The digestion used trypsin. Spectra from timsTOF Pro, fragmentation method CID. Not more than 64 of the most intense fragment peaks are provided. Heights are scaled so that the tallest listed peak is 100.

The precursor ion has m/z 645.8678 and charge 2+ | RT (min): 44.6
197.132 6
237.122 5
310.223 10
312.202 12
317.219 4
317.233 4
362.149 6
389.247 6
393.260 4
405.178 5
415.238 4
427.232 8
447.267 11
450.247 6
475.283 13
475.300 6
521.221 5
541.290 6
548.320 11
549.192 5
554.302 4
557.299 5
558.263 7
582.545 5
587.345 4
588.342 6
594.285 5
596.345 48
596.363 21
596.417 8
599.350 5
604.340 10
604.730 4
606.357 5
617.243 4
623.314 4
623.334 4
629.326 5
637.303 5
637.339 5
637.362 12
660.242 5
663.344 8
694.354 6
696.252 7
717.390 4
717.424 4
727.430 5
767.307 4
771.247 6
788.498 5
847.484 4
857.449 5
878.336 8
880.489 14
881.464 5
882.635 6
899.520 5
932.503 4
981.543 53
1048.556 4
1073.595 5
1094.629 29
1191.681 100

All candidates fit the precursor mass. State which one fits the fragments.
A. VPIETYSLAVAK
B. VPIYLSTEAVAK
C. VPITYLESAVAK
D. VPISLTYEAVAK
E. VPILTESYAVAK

Selected: C, VPITYLESAVAK.

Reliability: very strong
Peak assignments:
- 317.219: y(3)
- 475.300: y(5)
- 604.340: y(6)
- 717.424: y(7)
- 880.489: y(8)
- 981.543: y(9)
- 1094.629: y(10)
- 1191.681: y(11)
- 596.345: y(11)^2+
- 197.132: b(2)
- 310.223: b(3)
- 1073.595: b(10)
- 587.345: y(11)-H2O^2+
- 393.260: b(4)-H2O
- 637.362: prec-NH3^2+
- 717.390: PITYLE internal